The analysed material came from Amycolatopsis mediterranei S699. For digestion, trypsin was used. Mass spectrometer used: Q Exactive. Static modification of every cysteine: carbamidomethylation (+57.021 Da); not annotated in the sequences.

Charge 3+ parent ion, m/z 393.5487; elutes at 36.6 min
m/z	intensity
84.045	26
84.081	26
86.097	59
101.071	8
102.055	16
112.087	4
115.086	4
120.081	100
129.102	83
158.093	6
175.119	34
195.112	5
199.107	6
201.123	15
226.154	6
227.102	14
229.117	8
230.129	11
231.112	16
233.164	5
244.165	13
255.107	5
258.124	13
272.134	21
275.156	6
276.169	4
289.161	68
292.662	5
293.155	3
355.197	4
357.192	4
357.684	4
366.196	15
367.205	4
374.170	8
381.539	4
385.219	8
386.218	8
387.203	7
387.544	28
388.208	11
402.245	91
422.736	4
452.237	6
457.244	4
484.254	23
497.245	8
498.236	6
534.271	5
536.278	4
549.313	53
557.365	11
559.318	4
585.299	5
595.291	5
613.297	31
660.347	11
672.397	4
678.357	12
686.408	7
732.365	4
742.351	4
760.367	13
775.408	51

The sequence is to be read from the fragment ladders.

The precursor ion at m/z 393.5487 carries charge 3+, so its neutral mass is 1177.624 Da.

Beginning at water plus a proton (19.018), read the y ions from the C-terminus:
y1 175.119: +156.101 = R
y2 289.161: +114.042 = N
y3 402.245: +113.084 = L/I
y4 549.313: +147.068 = F
y5 678.357: +129.044 = E
y6 775.408: +97.051 = P
Taking the last y ion from MH+ leaves 403.22 = unidentified residues

Putting the steps together: (403.22 Da)PEFLNR. This is not a full sequence. Leu and Ile weigh the same, so both are written L.

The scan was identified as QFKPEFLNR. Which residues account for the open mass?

The gap of 403.22 is QFK, calculated 403.222.
Whole peptide: calculated 1177.624 Da, measured 1177.624.

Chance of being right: 0.99
What each peak is: y1+ = 175.119; y2+ = 289.161; y3+ = 402.245; y4+ = 549.313; y5+ = 678.357; y6+ = 775.408; y6++ = 388.208; y1-NH3+ = 158.093; y2-NH3+ = 272.134; y3-NH3+ = 385.219; y5-H2O+ = 660.347; b2-H2O+ = 258.124; b3-H2O+ = 386.218; b3-NH3+ = 387.203; b4-NH3+ = 484.254; b5-NH3+ = 613.297; b6-NH3+ = 760.367; a1+ = 101.071; parent-H2O+++ = 387.544; internal PE-CO = 199.107; internal KP = 226.154; internal PE = 227.102; internal FK = 276.169; internal KPE = 355.197; internal PEF = 374.170; immonium E-H2O = 84.045; immonium K-NH3 = 84.081; immonium L/I = 86.097; immonium E = 102.055; immonium R-NH3 = 112.087; immonium F = 120.081